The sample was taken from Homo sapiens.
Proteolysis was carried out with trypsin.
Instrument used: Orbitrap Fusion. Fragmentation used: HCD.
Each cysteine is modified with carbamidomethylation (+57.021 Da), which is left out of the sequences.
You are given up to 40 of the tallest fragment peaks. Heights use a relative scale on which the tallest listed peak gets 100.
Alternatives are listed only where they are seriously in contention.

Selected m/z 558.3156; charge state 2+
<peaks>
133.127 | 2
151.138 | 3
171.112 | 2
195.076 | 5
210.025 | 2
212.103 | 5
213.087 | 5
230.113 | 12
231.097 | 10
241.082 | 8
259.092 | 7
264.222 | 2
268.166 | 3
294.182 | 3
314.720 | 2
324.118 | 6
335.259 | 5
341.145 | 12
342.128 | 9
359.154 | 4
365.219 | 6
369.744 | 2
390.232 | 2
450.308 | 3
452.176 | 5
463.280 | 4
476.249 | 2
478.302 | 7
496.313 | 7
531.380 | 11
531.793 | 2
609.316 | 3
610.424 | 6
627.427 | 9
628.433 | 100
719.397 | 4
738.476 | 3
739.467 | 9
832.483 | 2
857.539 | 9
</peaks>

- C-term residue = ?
  That is lysine (K).

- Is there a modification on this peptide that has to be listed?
  Yes, it carries a SILAC label on K10.

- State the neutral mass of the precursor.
  Neutral mass: 1114.617 Da; formula: (m/z − 1.00728) × 2.

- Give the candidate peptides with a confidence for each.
    EETQPPVALK[Label:2H(4)]: high

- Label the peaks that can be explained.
  - 133.13: y1-H2O
- 151.14: y1
- 171.11: internal-VA
- 212.10: internal-TQ-H2O
- 230.11: internal-TQ
- 231.10: a2
- 241.08: b2-H2O
- 259.09: b2
- 264.22: y2
- 268.17: internal-PVA
- 294.18: internal-PPV
- 314.72: y6++
- 335.26: y3
- 341.15: internal-ETQ-H2O
- 342.13: b3-H2O
- 359.15: internal-ETQ
- 365.22: internal-PPVA
- 478.30: internal-PPVAL
- 531.38: y5
- 628.43: y6
- 739.47: y7-NH3
- 857.54: y8

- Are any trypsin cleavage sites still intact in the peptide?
  Zero.

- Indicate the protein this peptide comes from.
  SERPINE1 mRNA-binding protein 1 (SERBP1, Q8NC51), residues 93 to 102.

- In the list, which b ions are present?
  b2.